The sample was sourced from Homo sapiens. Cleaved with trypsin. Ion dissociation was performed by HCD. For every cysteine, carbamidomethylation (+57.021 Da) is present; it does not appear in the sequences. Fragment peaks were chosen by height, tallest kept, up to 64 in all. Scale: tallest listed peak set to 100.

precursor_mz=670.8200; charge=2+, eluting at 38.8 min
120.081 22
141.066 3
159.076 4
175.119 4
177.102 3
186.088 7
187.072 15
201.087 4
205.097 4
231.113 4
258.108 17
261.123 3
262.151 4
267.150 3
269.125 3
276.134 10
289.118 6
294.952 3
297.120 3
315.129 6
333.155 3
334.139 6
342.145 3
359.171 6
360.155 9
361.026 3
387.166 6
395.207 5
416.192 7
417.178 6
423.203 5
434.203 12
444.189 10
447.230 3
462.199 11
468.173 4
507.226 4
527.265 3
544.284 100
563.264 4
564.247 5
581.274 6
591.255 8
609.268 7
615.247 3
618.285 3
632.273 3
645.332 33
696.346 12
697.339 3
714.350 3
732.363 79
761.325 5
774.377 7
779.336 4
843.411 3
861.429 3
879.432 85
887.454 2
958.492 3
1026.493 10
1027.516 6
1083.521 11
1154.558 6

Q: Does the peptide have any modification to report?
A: Yes. Reportable: deamidation on Q2.

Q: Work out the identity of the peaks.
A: y(1) 175.12 | y(2) 262.15 | y(5) 447.23 | y(6) 544.28 | y(7) 645.33 | y(8) 732.36 | y(9) 879.43 | y(10) 1026.49 | y(11) 1083.52 | y(12) 1154.56 | b(2) 187.07 | b(3) 258.11 | b(4) 315.13 | b(5) 462.20 | b(6) 609.27 | y(8)-H2O 714.35 | y(9)-H2O 861.43 | b(4)-H2O 297.12 | b(5)-H2O 444.19 | b(6)-H2O 591.26 | b(8)-H2O 779.34 | a(2) 159.08 | a(5) 434.20 | a(6) 581.27 | internal GF-CO 177.10 | internal GGA 186.09 | internal Q[Deamidated]A 201.09 | internal GF 205.10 | internal AGF 276.13 | internal AGFF 423.20 | Imm-F 120.08

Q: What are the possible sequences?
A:
1. GQ[Deamidated]AGFFSTPGGASR 90%

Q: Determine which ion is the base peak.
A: The peak at m/z 544.284 comes from y(6), that is, the last 6 residues (PGGASR), charge 1+.